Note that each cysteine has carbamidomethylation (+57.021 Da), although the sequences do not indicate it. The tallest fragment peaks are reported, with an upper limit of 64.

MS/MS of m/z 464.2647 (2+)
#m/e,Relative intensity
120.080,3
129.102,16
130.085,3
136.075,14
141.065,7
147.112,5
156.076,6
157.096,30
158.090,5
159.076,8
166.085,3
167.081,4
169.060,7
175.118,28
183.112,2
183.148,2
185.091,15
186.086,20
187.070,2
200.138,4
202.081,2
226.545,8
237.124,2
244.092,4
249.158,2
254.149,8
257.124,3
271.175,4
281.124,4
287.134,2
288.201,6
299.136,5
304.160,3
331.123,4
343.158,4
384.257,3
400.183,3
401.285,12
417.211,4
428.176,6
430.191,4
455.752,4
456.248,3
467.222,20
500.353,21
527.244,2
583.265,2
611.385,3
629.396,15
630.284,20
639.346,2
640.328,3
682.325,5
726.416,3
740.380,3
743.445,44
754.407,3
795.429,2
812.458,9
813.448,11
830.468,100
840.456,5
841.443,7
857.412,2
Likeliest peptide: PSNEVIIR [high]
PTMs: none | Elemental formula: C40H70N12O13 | Bonds covered: 7 of 7 | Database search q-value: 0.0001 | From protein: Oligopeptide/dipeptide ABC transporter, ATP-binding protein (Ferpe_1836, H9UEE4) | Taxon: Fervidobacterium pennivorans | Observed mass: 926.515 Da
Annotation: a2 (157.096) | y1-NH3 (158.090) | b2-H2O (167.081) | y1 (175.118) | b2 (185.091) | int(SN) (202.081) | int(NE) (244.092) | y2-NH3 (271.175) | b3-H2O (281.124) | y2 (288.201) | b3 (299.136) | int(SNE) (331.123) | int(NEV) (343.158) | y3-NH3 (384.257) | a4 (400.183) | y3 (401.285) | b4 (428.176) | int(SNEV) (430.191) | prec-NH3^2+ (455.752) | y4 (500.353) | b5 (527.244) | y5-H2O (611.385) | y5 (629.396) | b6 (640.328) | y6-NH3 (726.416) | y7-H2O (812.458) | y7-NH3 (813.448) | y7 (830.468)

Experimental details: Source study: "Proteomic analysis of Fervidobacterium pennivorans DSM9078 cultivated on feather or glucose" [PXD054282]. The specimen is from Fervidobacterium pennivorans DSM 9078. The proteins were cleaved with trypsin. Spectrometer: Orbitrap Exploris 480.